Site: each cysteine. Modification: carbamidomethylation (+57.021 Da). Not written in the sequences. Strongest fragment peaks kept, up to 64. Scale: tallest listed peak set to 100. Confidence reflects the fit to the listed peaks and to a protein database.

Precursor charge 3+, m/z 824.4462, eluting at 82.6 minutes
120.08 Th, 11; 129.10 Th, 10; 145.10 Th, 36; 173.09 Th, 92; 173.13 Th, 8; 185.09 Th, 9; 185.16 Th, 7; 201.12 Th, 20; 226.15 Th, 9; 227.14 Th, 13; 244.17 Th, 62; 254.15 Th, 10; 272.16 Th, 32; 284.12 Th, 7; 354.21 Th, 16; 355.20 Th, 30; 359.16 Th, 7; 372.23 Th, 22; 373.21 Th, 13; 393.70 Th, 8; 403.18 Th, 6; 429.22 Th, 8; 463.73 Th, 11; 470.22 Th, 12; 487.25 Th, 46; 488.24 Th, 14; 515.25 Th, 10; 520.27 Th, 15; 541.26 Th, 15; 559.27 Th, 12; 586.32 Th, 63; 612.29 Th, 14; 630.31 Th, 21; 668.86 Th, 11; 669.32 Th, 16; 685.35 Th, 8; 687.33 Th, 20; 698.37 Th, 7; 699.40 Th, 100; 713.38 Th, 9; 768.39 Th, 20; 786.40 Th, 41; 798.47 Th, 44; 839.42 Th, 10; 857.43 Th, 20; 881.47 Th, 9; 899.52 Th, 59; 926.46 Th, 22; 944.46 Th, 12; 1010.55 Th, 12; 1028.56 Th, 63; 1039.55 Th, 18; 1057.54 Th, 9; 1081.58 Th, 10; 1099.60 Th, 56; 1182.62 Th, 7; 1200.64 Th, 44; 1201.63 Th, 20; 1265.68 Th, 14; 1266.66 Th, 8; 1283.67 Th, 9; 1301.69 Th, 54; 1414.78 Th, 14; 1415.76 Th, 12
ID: TAVTDAAGVASLLTTAETVIVDQPK [99%]
Modified residues: none
Molecular formula: C107H183N27O39
Calculated monoisotopic mass: 2470.3166 Da
Mass error: +0.0 ppm
Share of listed intensity explained: 84%
Bonds covered: 21 of 24
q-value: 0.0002
From protein: 60 kDa heat shock protein, mitochondrial (HSPD1, A0A2B4SKV8)
Protein positions: 537-561
Neutral mass: 2470.317 Da
Residues the ladder does not order: T1-A2, D5-A6, P24-K25
Explained peaks: 244.17 is y2 | 372.23 is y3 | 487.25 is y4 | 586.32 is y5 | 699.40 is y6 | 798.47 is y7 | 899.52 is y8 | 1028.56 is y9 | 1099.60 is y10 | 1200.64 is y11 | 1301.69 is y12 | 1414.78 is y13 | 173.09 is b2 | 272.16 is b3 | 373.21 is b4 | 559.27 is b6 | 630.31 is b7 | 687.33 is b8 | 786.40 is b9 | 857.43 is b10 | 944.46 is b11 | 129.10 is y1-H2O | 226.15 is y2-H2O | 227.14 is y2-NH3 | 354.21 is y3-H2O | 1010.55 is y9-H2O | 1081.58 is y10-H2O | 1283.67 is y12-H2O | 254.15 is b3-H2O | 355.20 is b4-H2O | 470.22 is b5-H2O | 541.26 is b6-H2O | 669.32 is b8-H2O | 768.39 is b9-H2O | 839.42 is b10-H2O | 926.46 is b11-H2O | 1039.55 is b12-H2O | 145.10 is a2 | 173.13 is int(VT-CO) | 201.12 is int(VT) | 359.16 is int(TDAA) | 403.18 is int(TTAE)

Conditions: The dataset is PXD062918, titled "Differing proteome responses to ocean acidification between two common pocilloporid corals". Sampled organism(s): Stylophora pistillata. The study asks how two pocilloporid corals, Stylophora pistillata and Pocillopora damicornis, adjust their proteomes to ocean acidification. Colonies were kept for about two months in seawater at control (~480 ppm), moderate (~940 ppm) or high (~2800 ppm) pCO2, and whole-body tissue was analysed by label-free quantitative proteomics with three or more replicates per species and treatment. Enzyme used for proteolysis: trypsin. Frag. method: HCD.